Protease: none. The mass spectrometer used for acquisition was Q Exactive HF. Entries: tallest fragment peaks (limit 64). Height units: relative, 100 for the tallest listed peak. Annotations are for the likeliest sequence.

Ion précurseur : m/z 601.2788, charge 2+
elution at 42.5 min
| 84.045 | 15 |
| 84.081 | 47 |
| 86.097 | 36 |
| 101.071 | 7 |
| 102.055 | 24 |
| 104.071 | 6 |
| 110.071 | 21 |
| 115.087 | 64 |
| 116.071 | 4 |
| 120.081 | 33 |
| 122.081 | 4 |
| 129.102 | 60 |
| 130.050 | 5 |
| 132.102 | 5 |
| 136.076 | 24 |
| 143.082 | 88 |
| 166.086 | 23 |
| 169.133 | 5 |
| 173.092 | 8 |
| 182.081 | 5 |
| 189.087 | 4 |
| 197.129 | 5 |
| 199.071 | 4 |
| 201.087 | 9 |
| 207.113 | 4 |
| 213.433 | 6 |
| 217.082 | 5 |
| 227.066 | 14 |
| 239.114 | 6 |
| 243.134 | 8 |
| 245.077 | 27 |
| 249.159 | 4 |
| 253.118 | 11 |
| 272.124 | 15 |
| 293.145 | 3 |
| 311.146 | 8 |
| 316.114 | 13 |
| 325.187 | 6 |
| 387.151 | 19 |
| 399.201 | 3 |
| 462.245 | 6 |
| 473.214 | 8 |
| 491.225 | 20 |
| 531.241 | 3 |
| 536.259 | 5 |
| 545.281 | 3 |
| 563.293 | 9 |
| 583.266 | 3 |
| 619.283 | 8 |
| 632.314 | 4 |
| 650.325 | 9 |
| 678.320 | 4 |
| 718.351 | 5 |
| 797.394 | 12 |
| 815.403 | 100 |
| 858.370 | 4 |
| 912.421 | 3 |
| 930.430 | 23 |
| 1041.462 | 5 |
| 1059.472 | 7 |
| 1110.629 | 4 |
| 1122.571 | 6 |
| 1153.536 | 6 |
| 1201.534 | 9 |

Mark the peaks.
84.045 immonium E-H2O | 101.071 immonium Q | 102.055 immonium E | 110.071 immonium H | 115.087 a2 | 120.081 immonium F | 143.082 b2 | 166.086 y1 | 169.133 internal PV-CO | 173.092 internal AE-CO | 189.087 internal TS | 197.129 internal PV | 201.087 internal AE | 217.082 internal ED-CO | 227.066 internal ED-H2O | 239.114 internal HT | 245.077 internal ED | 253.118 y2 | 272.124 b3 | 316.114 internal AED | 325.187 internal PVQ | 387.151 b4 | 399.201 y7-H2O++ | 462.245 internal PVQH | 473.214 y4-H2O | 491.225 y4 | 563.293 internal PVQHT | 583.266 b6 | 619.283 y5 | 650.325 internal PVQHTS | 718.351 y6 | 797.394 y7-H2O | 815.403 y7 | 912.421 y8-H2O | 930.430 y8 | 1041.462 y9-H2O | 1059.472 y9

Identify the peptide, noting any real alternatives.
AAEDPVQHTSF - 99%

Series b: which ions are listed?
b2, b3, b4 and b6.

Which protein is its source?
Voltage-dependent L-type calcium channel subunit alpha-1C (CACNA1C, Q13936, Homo sapiens), residues 918 to 928.

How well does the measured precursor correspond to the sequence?
The error is +1.6 ppm relative to the theoretical m/z of 601.2778.

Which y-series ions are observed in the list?
y1, y2, y4, y5, y6, y7, y8 and y9.